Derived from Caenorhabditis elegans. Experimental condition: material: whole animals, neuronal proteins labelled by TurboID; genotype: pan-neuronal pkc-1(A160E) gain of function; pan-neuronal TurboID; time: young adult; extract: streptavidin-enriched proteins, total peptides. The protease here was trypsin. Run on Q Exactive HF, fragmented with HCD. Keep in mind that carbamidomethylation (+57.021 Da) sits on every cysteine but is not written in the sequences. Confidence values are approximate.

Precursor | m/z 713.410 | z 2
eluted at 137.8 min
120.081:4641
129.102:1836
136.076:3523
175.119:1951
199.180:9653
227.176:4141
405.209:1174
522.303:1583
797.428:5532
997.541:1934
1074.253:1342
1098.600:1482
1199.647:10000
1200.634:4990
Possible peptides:
- IITTSLFQTVFR | secure
Modifications: none | Monoisotopic mass: 1424.8028 Da | Share of listed intensity explained: 76% | Cleavages seen: 6 of 11 | Protein: Dynein heavy chain, cytoplasmic (dhc-1, Q19020) | Taxon: Caenorhabditis elegans | Measured neutral mass: 1424.805 Da | Residues whose order the peaks leave open: S5-L6, F7-Q8, T9-F11
Assigned peaks: 120.081: Imm-F | 175.119: y1 | 199.180: a2 | 227.176: b2 | 522.303: y4 | 797.428: y6 | 997.541: y8 | 1098.600: y9 | 1199.647: y10